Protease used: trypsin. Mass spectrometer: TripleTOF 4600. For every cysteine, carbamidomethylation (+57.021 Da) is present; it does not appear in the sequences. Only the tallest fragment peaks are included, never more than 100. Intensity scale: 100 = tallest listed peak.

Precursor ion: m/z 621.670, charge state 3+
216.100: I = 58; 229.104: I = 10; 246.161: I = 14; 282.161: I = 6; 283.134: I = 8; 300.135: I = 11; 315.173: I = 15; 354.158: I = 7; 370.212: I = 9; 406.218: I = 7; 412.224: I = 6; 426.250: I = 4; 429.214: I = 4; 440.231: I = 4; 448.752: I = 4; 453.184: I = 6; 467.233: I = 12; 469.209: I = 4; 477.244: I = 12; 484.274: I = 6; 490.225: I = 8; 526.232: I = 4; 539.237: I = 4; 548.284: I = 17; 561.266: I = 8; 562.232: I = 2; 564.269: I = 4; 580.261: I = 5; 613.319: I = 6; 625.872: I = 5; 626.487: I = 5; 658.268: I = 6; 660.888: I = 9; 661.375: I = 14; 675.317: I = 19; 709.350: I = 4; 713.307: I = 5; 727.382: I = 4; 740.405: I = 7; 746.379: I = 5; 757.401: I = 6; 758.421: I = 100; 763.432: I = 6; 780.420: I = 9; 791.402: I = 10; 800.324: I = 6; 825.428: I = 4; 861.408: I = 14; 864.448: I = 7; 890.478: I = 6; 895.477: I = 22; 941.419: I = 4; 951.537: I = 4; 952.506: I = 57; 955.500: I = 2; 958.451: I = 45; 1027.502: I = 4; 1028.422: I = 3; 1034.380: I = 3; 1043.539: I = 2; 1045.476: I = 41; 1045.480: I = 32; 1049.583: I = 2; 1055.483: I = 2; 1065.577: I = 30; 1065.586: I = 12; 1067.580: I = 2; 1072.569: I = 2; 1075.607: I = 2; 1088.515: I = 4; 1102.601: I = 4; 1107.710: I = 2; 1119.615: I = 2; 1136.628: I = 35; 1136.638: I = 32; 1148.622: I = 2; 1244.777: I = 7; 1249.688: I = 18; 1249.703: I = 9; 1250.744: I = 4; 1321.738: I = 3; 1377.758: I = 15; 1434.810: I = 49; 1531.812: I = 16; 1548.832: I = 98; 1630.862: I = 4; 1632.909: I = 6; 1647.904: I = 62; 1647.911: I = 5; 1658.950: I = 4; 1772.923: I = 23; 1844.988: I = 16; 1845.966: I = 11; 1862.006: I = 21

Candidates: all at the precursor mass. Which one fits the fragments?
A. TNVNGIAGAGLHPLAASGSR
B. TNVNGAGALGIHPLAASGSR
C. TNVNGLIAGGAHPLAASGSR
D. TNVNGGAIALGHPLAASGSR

D, namely TNVNGGAIALGHPLAASGSR. Matched b and y ions: 14 for A, 13 for B, 11 for C and 16 for D.

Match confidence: 99%
Peak labels: 216.100 -> b2, 300.135 -> int(NGGA), 315.173 -> b3, 429.214 -> b4, 469.209 -> b5-NH3, 477.244 -> y5, 526.232 -> b6-NH3, 548.284 -> y6, 660.888 -> y14++, 661.375 -> y7, 727.382 -> b8, 740.405 -> y8-H2O, 758.421 -> y8, 780.420 -> b9-H2O, 895.477 -> y9, 952.506 -> y10, 1065.577 -> y11, 1119.615 -> y12-NH3, 1136.628 -> y12, 1249.703 -> y13, 1377.758 -> y15, 1434.810 -> y16, 1531.812 -> y17-NH3, 1548.832 -> y17, 1630.862 -> y18-NH3, 1647.904 -> y18